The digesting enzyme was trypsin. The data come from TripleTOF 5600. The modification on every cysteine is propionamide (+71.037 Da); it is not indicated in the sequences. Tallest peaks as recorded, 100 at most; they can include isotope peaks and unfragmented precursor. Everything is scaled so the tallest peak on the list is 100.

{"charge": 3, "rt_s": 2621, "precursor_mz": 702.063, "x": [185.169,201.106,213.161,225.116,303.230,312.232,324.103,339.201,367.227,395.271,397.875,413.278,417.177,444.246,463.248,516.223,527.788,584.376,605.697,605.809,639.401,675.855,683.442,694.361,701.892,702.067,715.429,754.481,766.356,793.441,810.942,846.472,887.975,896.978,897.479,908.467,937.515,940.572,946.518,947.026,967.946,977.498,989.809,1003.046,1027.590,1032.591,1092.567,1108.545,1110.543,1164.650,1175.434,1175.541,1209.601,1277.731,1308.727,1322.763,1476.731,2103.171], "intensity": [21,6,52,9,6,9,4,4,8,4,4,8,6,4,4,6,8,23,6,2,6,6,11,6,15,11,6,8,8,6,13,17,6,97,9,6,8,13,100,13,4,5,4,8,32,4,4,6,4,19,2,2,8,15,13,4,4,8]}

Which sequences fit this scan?
1. VLVTAEDVLHSWAVPALGVK (very high, 99%)

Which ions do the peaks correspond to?
213.161 is b2+, 312.232 is b3+, 339.201 is int AVPA, 395.271 is b4-H2O+, 413.278 is b4+, 584.376 is y6+, 675.855 is b12++, 683.442 is y7+, 702.067 is parent+++, 754.481 is y8+, 810.942 is y15++, 846.472 is y16++, 887.975 is y17-H2O++, 896.978 is y17++, 897.479 is y17++ isotope, 937.515 is y18-H2O++, 940.572 is y9+, 946.518 is y18++, 947.026 is y18++ isotope, 1003.046 is y19++, 1027.590 is y10+, 1164.650 is y11+, 1277.731 is y12+

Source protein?
Cytochrome c oxidase subunit 2 (COX2, A0A0A7BWW5), residues 152 to 171 (other genes whose proteins hold it: 1).

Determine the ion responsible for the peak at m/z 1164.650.
Identity of m/z 1164.650: y11+ - the last 11 residues (HSWAVPALGVK), charge 1+.